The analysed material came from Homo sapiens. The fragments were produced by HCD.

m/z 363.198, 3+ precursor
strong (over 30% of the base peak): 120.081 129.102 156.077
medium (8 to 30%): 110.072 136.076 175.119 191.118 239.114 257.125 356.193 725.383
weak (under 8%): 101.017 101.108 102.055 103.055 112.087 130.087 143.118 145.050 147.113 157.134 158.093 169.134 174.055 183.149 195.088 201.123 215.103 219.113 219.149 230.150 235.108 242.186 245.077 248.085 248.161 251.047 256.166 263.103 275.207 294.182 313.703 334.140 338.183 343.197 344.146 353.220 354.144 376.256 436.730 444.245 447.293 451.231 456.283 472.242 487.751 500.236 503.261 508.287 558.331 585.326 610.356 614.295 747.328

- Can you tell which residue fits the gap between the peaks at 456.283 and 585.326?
  The distance between the peaks is 129.043, which fits the residue mass of glutamate (E), 129.043.

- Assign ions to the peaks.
    156.077 y1 +H
  257.125 y2 +T
  356.193 y3 +V
  503.261 y4 +F
  747.328 y6 +DE
  487.751 y8^2 +KV
  242.186 b2 +IK
  456.283 b4 +VD
  585.326 b5 +E
  239.114 y2-H2O
  338.183 y3-H2O
  614.295 y5-H2O
  201.123 VT internal
  215.103 VD internal
  245.077 DE internal
  343.197 KVD internal
  344.146 VDE internal
  472.242 KVDE internal
  101.108 immonium K
  102.055 immonium E
  110.072 immonium H
  120.081 immonium F

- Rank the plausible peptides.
  1. IKVDEFVTH (confidence 0.99)

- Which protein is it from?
  Alcohol dehydrogenase class-3 (ADH5, P11766), residues 340 to 348.

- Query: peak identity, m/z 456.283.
  m/z 456.283 is identified as b4, representing the first 4 residues (IKVD), charge 1+.

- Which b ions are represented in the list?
  b2, b4 and b5.

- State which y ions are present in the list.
  y1, y2, y3, y4, y6 and y8.